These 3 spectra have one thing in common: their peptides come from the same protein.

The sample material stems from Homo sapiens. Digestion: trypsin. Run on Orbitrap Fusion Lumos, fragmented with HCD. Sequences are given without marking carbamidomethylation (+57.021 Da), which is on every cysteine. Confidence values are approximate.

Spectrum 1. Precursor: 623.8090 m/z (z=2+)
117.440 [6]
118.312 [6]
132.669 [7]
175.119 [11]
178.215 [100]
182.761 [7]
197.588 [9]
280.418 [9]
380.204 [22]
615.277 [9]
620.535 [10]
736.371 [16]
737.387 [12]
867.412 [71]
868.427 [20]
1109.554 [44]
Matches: {"HK(gg)MAQYAQR": "99%"}
Interpreted peaks:
175.119  y1
736.371  y6
867.412  y7
1109.554  y8
380.204  b2

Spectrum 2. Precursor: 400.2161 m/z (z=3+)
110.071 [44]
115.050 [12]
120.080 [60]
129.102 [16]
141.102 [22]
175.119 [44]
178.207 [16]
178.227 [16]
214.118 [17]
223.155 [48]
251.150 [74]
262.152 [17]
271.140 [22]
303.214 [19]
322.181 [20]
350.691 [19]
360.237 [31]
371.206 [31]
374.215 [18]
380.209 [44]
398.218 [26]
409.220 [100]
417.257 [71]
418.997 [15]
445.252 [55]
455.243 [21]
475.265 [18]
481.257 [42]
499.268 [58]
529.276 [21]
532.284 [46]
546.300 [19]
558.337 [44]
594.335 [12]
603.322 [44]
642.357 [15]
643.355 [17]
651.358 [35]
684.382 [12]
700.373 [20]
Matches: {"HLFTPADK(gg)R": "99%"}
Interpreted peaks:
175.119  y1
417.257  y2
532.284  y3
603.322  y4
700.373  y5
350.691  y5(2+)
251.150  b2
398.218  b3
499.268  b4
380.209  b3-H2O
481.257  b4-H2O
223.155  a2
110.071  immonium H
120.080  immonium F

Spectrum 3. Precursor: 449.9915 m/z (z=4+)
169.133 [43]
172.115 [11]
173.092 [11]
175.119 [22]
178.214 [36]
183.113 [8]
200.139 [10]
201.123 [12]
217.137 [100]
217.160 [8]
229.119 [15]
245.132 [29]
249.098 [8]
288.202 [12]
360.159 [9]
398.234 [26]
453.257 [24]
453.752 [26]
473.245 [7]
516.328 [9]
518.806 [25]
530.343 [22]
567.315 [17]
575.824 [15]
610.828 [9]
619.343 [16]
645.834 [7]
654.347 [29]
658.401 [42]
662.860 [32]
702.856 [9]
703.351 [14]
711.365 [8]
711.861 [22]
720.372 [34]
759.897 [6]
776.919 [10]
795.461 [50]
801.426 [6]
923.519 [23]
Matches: {"IMLDSSNLQHQK(gg)IR": "99%"}
Interpreted peaks:
175.119  y1
288.202  y2
530.343  y3
658.401  y4
795.461  y5
398.234  y5(2+)
923.519  y6
518.806  y7(2+)
575.824  y8(2+)
619.343  y9(2+)
662.860  y10(2+)
720.372  y11(2+)
776.919  y12(2+)
245.132  b2
473.245  b4
453.752  y6-NH3(2+)
567.315  y8-NH3(2+)
610.828  y9-NH3(2+)
654.347  y10-NH3(2+)
711.365  y11-H2O(2+)
711.861  y11-NH3(2+)
217.137  a2
201.123  LD-CO internal
229.119  LD internal
360.159  MLD internal

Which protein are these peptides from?
Exosome complex exonuclease RRP44 (DIS3, Q9Y2L1).

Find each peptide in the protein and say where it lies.
HLFTPADKR (371-379), HKMAQYAQR (821-829), IMLDSSNLQHQKIR (911-924).

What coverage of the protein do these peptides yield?
32 of 958 residues; coverage 3%.